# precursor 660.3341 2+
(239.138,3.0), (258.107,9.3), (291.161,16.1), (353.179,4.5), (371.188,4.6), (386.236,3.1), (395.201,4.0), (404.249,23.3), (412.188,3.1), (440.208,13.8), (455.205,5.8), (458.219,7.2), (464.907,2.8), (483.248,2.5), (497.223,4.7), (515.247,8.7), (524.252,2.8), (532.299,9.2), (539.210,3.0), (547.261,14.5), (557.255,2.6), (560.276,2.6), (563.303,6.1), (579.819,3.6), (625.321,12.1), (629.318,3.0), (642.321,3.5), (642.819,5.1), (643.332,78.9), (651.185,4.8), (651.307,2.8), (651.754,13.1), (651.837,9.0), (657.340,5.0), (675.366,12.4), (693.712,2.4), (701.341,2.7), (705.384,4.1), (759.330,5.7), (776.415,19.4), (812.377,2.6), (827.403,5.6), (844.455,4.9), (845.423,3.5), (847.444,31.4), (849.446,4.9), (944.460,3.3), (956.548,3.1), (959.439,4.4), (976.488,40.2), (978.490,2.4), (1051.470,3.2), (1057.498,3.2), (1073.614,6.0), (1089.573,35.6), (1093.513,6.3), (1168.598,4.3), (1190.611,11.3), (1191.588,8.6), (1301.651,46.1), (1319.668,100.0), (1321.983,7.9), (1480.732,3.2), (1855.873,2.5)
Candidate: ETIEATKAEEAK 99%
PTMs: none; From protein: Neurofilament light polypeptide (Nefl, P08551); Protein's organism: Mus musculus; Precursor neutral mass: 1318.654 Da
Explained peaks: 1319.668 -> prec | 976.488 -> y9 | 1089.573 -> y10 | 847.444 -> y8 | 776.415 -> y7 | 547.261 -> y5 | 675.366 -> y6 | 1190.611 -> y11 | 651.837 -> prec-NH3++ | 458.219 -> y4-H2O | 455.205 -> b4-H2O | 827.403 -> b8-NH3 | 844.455 -> b8

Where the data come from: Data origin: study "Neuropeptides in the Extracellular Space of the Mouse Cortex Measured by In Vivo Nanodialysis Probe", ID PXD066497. The sample under study is from Mus musculus. Enzyme field: none; sample not digested. Mass spectrometer: timsTOF Pro.